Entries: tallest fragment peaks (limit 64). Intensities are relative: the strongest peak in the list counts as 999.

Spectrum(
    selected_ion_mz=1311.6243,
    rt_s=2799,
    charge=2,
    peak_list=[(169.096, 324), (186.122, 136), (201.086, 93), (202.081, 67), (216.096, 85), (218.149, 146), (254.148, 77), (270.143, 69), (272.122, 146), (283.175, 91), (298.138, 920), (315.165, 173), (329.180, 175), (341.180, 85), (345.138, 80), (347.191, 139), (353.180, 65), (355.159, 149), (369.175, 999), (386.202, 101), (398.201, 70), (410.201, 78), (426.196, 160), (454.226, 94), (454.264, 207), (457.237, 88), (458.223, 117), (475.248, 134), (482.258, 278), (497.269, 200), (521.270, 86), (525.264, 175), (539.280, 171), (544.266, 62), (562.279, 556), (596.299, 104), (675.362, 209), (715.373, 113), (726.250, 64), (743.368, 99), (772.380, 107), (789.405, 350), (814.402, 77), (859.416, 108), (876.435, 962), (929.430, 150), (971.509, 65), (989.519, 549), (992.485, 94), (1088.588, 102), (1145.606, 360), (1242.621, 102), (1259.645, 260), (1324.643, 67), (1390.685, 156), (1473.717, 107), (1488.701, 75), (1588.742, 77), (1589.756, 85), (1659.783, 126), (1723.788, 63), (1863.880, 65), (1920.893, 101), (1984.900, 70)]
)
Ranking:
  GVPAEALGGFADM[Oxidation]MNGVISNLSQEAK, very likely
Formula: C111H180N30O39S2 | Precursor mass error: -4.8 ppm | Intensity explained: 81% | Backbone bonds with an ion: 17 of 25 | Protein match: Nitroreductase (Fjoh_4887, A5FA80) | Measured neutral mass: 2621.234 Da | Stretches of unproven order: G1-P3, A4-E5, G8-F10, A11-M13, A25-K26
Peak labels:
- 218.15: y2
- 347.19: y3
- 475.25: y4
- 562.28: y5
- 675.36: y6
- 789.41: y7
- 876.44: y8
- 989.52: y9
- 1088.59: y10
- 1145.61: y11
- 1259.65: y12
- 1390.69: y13
- 1723.79: y16
- 1984.90: y19
- 254.15: b3
- 454.23: b5
- 525.26: b6
- 329.18: y3-18
- 457.24: y4-18
- 458.22: y4-17
- 544.27: y5-18
- 772.38: y7-17
- 859.42: y8-17
- 971.51: y9-18
- 1242.62: y12-17
- 1473.72: y14-64
- 1588.74: y15-64
- 1659.78: y16-64
- 1863.88: y18-64
- 1920.89: y19-64
- 497.27: a6
- 169.10: internal PA
- 201.09: internal AE
- 202.08: internal SN
- 216.10: internal SQ
- 272.12: internal AEA
- 298.14: internal PAE
- 315.17: internal ISN
- 345.14: internal SQE
- 369.18: internal PAEA
- 482.26: internal PAEAL
- 539.28: internal PAEALG
- 1589.76: y15-64 iso1

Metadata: The sample was taken from Flavobacterium johnsoniae UW101. Sample details: strain: UW101; material: soluble fraction; extract: SDS-PAGE gel bands, trypsin digest. Peptides were produced with trypsin as the protease. Instrument: Orbitrap Fusion Lumos.